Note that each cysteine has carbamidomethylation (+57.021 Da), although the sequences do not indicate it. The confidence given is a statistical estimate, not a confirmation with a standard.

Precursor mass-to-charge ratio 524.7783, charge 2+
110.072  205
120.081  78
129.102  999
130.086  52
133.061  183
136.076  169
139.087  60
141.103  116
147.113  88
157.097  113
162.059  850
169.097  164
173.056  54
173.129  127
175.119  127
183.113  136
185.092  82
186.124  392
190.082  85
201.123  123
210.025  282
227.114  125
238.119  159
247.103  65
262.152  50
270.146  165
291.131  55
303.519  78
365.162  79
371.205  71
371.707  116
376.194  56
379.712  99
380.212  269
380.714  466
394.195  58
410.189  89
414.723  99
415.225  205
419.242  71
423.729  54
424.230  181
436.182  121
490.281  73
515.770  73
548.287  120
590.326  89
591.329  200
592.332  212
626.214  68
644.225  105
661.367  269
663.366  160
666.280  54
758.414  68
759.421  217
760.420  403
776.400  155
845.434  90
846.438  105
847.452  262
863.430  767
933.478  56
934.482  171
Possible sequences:
1) GKSDLEIMR 99%
Modified residues: none
Molecular formula: C43H77N13O15S
Precursor error: +3.6 ppm
Explained intensity: 20%
Backbone bonds with an ion: 6 of 8
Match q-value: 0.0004
Source protein: Glutamate dehydrogenase (gdhA, A0ABT6TK80)
Position in protein: 149-157
Observed mass: 1047.542 Da
Order not shown by the fragments: G1-K2, I7-M8
Peak assignments: 169.10 = b(2)-NH3, 175.12 = y(1), 186.12 = b(2), 419.24 = y(3), 515.77 = p-H2O(2+), 548.29 = y(4), 661.37 = y(5), 776.40 = y(6), 863.43 = y(7)

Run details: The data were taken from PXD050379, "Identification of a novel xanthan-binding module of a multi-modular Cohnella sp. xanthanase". The biological source of the sample is Cohnella sp. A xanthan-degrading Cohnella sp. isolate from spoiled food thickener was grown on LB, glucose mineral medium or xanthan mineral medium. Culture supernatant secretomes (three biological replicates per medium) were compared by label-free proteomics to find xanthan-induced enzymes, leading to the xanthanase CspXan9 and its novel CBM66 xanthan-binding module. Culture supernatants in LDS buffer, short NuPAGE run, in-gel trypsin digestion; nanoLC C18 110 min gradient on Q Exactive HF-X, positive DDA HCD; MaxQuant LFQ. Sample conditions: strain: 56 VKM B-36720; genome: JAZDQE000000000; material: culture supernatant (secretome); extract: in-gel tryptic digest. Digestion of the proteins employed trypsin. Fragmentation type: HCD.